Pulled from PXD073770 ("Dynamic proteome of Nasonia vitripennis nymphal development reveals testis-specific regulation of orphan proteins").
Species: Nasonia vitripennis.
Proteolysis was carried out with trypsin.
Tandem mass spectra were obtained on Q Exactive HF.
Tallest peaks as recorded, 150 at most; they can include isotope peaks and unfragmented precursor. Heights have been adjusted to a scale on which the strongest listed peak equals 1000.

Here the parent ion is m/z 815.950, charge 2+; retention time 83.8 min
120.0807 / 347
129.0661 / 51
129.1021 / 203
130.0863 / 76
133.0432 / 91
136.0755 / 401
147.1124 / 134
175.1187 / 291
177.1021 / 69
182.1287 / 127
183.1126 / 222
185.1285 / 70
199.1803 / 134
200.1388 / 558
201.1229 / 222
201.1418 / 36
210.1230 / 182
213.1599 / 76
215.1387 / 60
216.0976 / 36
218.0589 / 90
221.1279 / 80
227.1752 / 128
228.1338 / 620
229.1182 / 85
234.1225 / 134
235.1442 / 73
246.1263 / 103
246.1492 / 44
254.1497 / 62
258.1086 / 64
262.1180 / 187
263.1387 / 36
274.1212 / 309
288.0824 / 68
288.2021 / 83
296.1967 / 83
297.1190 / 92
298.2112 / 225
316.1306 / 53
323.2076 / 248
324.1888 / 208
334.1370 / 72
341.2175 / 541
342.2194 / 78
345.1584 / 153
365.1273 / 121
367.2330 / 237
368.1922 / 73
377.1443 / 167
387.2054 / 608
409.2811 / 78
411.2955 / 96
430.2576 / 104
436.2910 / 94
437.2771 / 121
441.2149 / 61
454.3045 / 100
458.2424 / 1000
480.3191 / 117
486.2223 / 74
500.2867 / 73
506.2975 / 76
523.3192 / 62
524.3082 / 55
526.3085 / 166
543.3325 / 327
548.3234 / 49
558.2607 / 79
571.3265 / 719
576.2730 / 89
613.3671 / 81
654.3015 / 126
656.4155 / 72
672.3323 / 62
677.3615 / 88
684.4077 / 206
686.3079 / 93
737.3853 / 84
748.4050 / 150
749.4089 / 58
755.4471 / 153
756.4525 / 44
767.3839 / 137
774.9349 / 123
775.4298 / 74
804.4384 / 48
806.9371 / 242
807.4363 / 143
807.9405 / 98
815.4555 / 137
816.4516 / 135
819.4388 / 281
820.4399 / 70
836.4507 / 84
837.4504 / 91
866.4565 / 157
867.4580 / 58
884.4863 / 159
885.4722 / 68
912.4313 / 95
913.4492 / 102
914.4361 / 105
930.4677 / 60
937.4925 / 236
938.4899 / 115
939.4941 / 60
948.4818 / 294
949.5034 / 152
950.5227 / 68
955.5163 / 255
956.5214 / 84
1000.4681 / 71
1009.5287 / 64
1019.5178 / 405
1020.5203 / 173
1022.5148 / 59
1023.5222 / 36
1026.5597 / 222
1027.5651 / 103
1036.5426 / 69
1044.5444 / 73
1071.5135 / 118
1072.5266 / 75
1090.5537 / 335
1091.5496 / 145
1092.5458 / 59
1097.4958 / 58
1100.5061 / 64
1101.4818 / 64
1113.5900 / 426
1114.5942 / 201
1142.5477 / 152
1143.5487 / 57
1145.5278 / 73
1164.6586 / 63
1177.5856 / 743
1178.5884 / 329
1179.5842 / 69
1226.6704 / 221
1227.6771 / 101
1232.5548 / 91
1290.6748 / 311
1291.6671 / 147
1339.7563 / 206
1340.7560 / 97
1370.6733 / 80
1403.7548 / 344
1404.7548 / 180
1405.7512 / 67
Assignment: QVLLSAAEAAEM(+15.99)ILR 90%
Modifications: oxidation on M12 | Theoretical neutral mass: 1629.8760 Da | Share of listed intensity explained: 48% | Bond coverage: 12 of 14 | Protein match: T-complex protein 1 subunit beta (A0A7M7LNN9) | Residues: 501-515 | Precursor neutral mass: 1629.885 Da
Identified fragments: 175.1187: y1, 200.1388: a2, 201.1418: a2 isotope, 210.1230: b2-H2O, 228.1338: b2, 288.2021: y2, 323.2076: b3-H2O, 324.1888: b3-NH3, 341.2175: b3, 342.2194: b3 isotope, 436.2910: b4-H2O, 437.2771: b4-NH3, 454.3045: b4, 523.3192: b5-H2O, 524.3082: b5-NH3, 548.3234: y4, 613.3671: y5-CH4SO, 677.3615: y5, 684.4077: y6-CH4SO, 748.4050: y6, 749.4089: y6 isotope, 806.9371: parent-H2O++, 807.4363: parent-H2O++ isotope, 807.9405: parent-H2O++ 2nd isotope, 819.4388: y7, 820.4399: y7 isotope, 866.4565: b9-NH3, 867.4580: b9-NH3 isotope, 884.4863: y8-CH4SO, 930.4677: y8-H2O, 937.4925: b10-NH3, 938.4899: b10-NH3 isotope, 939.4941: b10-NH3 2nd isotope, 948.4818: y8, 955.5163: y9-CH4SO, 956.5214: y9-CH4SO isotope, 1019.5178: y9, 1020.5203: y9 isotope, 1026.5597: y10-CH4SO, 1027.5651: y10-CH4SO isotope, 1090.5537: y10, 1091.5496: y10 isotope, 1092.5458: y10 2nd isotope, 1113.5900: y11-CH4SO, 1114.5942: y11-CH4SO isotope, 1177.5856: y11, 1178.5884: y11 isotope, 1179.5842: y11 2nd isotope, 1226.6704: y12-CH4SO, 1227.6771: y12-CH4SO isotope, 1290.6748: y12, 1291.6671: y12 isotope, 1339.7563: y13-CH4SO, 1340.7560: y13-CH4SO isotope, 1403.7548: y13, 1404.7548: y13 isotope, 1405.7512: y13 2nd isotope